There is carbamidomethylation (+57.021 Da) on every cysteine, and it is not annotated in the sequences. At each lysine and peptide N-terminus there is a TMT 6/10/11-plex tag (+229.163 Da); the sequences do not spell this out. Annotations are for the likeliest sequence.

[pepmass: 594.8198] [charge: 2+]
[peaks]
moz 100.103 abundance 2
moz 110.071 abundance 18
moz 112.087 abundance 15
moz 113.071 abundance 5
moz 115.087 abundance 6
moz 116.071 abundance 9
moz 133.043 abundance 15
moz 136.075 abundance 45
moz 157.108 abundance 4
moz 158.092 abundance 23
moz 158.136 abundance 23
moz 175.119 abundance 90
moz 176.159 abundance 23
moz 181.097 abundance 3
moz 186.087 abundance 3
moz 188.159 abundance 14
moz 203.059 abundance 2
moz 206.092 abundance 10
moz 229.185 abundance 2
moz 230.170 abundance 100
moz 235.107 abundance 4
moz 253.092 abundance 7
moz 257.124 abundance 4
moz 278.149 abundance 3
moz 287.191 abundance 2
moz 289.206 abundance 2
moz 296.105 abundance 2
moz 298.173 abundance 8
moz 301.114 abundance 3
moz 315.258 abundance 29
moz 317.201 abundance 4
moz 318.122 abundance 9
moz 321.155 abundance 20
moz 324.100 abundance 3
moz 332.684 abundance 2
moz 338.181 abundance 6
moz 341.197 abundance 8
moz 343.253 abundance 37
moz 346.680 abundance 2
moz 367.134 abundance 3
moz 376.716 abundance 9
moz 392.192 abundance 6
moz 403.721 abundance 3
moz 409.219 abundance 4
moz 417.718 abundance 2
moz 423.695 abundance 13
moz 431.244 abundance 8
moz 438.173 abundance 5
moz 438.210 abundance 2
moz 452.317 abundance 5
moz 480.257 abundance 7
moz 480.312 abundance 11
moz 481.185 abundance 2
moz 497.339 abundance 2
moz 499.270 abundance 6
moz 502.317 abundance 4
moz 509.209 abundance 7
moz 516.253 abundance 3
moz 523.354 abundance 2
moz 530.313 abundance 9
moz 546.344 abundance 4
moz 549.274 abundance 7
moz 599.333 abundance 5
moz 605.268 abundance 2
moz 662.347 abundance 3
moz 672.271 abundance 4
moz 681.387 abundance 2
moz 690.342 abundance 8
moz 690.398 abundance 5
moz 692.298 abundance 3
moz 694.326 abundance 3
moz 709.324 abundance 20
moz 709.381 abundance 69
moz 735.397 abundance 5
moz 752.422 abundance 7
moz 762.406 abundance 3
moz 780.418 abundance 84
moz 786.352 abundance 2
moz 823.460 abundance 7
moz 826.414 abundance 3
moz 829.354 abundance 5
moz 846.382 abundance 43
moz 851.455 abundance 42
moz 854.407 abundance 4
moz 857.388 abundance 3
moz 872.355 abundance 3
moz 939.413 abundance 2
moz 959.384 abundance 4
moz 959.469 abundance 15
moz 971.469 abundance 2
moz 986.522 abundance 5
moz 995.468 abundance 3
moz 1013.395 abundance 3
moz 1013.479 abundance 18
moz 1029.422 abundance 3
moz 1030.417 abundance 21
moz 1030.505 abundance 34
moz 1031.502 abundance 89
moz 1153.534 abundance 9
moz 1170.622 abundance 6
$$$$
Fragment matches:
175.12 → y1 +R
338.18 → y2 +Y
409.22 → y3 +A
480.26 → y4 +A
709.32 → y6 +DN
846.38 → y7 +H
423.70 → y7^2
343.25 → b1 +L
480.31 → b2 +H
709.38 → b4 +DN
780.42 → b5 +A
851.46 → b6 +A
157.11 → y1-H2O
158.09 → y1-NH3
321.16 → y2-NH3
392.19 → y3-NH3
692.30 → y6-NH3
829.35 → y7-NH3
346.68 → b4-NH3^2
762.41 → b5-H2O
417.72 → b6-NH3^2
315.26 → a1
452.32 → a2
681.39 → a4
752.42 → a5
823.46 → a6
186.09 → int. NA
235.11 → int. AY
253.09 → int. HD
257.12 → int. NAA
301.11 → int. DNA
367.13 → int. HDN
438.17 → int. HDNA
110.07 → immonium H
112.09 → immonium R-NH3
136.08 → immonium Y
230.17 → whole tag
Peptide matches:
#1 LHDNAAYR | 98%
PTMs: only the fixed ones | Formula: C49[13C]4H82N15[15N]O15 | Calculated monoisotopic mass: 1187.6250 Da | Precursor mass error: +0.0 ppm | Cleavages seen: 6 of 7 | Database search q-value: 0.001 | Protein's organism: Nematostella vectensis | Precursor neutral mass: 1187.625 Da

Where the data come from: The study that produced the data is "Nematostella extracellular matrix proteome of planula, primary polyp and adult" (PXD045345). Source organism: Nematostella vectensis. Recorded for this sample: material: decellularized mesoglea (extracellular matrix). Digest: trypsin. The measurements were made on Q Exactive.